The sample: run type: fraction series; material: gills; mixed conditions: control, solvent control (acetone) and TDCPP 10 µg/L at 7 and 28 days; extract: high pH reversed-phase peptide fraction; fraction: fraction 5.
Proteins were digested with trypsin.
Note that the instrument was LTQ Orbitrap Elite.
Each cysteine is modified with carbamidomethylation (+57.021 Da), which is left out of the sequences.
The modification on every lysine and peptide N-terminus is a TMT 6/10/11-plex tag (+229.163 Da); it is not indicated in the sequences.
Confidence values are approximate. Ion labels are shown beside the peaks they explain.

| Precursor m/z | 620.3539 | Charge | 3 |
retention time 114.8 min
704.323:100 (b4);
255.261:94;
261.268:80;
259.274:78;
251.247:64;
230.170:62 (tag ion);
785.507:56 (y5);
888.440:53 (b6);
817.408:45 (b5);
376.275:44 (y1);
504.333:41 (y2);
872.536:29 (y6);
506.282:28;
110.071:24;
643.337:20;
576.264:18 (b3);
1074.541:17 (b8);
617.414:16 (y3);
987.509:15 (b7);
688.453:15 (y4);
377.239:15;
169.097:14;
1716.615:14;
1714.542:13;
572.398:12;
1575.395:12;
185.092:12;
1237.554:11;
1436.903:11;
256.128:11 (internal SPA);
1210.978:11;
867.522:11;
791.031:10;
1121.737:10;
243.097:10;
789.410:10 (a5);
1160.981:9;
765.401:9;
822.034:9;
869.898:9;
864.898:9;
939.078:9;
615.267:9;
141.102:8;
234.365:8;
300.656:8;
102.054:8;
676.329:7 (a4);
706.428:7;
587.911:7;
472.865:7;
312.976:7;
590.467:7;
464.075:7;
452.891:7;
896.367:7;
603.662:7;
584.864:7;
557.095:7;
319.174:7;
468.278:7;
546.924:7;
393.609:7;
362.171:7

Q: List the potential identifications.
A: ADCQLAVSPAIQK, probability 99%

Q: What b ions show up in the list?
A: b3, b4, b5, b6, b7 and b8.